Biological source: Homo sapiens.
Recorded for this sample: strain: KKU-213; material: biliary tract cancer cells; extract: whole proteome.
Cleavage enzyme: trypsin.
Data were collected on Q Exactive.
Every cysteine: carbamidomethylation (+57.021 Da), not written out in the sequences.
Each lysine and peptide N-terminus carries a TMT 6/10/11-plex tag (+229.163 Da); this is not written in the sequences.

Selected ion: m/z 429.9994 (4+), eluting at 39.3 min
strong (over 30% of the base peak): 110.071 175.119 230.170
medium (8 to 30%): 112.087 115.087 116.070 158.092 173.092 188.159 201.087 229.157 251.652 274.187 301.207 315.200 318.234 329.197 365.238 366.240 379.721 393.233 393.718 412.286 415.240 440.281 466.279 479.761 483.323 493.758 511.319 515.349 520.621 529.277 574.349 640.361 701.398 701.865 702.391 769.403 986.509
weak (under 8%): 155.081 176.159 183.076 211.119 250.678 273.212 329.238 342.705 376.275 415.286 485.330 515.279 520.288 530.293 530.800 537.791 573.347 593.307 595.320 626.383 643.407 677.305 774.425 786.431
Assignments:
175.119,y1 +R
366.240,y4²⁺ +AQK
466.279,y6²⁺ +AE
530.800,y7²⁺ +E
595.320,y8²⁺ +E
301.207,b1 +A
229.157,b2²⁺ +R
329.197,b4²⁺ +AE
786.431,b5 +E
393.718,b5²⁺
986.509,b7 +AE
493.758,b7²⁺
529.277,b8²⁺ +A
593.307,b9²⁺ +Q
158.092,y1-NH3
515.349,y2-NH3
643.407,y3-NH3
440.281,b2-NH3
511.319,b3-NH3
640.361,b4-NH3
769.403,b5-NH3
273.212,a1
112.087,R-NH3 immonium
230.170,whole tag
Call: ARAEEAEAQKR
Certainty: secure, 99%
Lower-ranked matches: n/a
PTMs: only the fixed ones; Elemental formula: C66[13C]8H127N21[15N]2O23; Monoisotopic mass: 1715.9684 Da; Mass error: +0.0 ppm; Bond coverage: 9 of 10; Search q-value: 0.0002; From protein: Plectin (PLEC, Q15149); Residues: 1617-1627; Taxon: Homo sapiens